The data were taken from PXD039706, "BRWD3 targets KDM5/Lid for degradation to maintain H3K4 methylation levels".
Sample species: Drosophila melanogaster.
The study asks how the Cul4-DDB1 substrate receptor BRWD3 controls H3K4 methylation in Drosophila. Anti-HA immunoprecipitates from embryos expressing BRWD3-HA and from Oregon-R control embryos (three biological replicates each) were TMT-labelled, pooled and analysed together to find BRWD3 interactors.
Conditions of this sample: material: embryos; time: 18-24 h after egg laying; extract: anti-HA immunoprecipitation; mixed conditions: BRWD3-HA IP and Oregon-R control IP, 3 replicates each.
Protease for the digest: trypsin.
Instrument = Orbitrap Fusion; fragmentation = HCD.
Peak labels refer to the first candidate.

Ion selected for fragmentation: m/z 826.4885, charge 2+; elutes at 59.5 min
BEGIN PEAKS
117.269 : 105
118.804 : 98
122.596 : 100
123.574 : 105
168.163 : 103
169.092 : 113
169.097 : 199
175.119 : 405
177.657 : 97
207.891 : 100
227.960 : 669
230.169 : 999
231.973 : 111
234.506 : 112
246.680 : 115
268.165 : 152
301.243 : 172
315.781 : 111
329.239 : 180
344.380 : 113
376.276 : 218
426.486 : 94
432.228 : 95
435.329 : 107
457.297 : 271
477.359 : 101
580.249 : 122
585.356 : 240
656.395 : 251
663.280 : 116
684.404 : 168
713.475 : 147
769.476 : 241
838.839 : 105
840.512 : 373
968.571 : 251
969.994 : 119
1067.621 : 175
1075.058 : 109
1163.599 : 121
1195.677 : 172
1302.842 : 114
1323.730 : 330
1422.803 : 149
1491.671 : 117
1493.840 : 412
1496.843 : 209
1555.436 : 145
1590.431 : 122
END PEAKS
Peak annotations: [(175.119, "y1 +R"), (684.404, "y6"), (1067.621, "y10"), (1195.677, "y11 +Q"), (1323.730, "y12 +Q"), (329.239, "b1 +(+229.16)-V"), (457.297, "b2 +Q"), (585.356, "b3 +Q"), (656.395, "b4 +A"), (769.476, "b5 +L"), (840.512, "b6 +A"), (968.571, "b7 +Q"), (301.243, "a1"), (268.165, "int PAV"), (230.169, "tag ion")]
Interpretation: (+229.16)-VQQALAQPAVLER (near certain, 99%)
PTMs: a TMT 6/10/11-plex tag on the N-terminus | Theoretical neutral mass: 1650.9620 Da | Error: +0.3 ppm | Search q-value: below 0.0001 | Precursor neutral mass: 1650.962 Da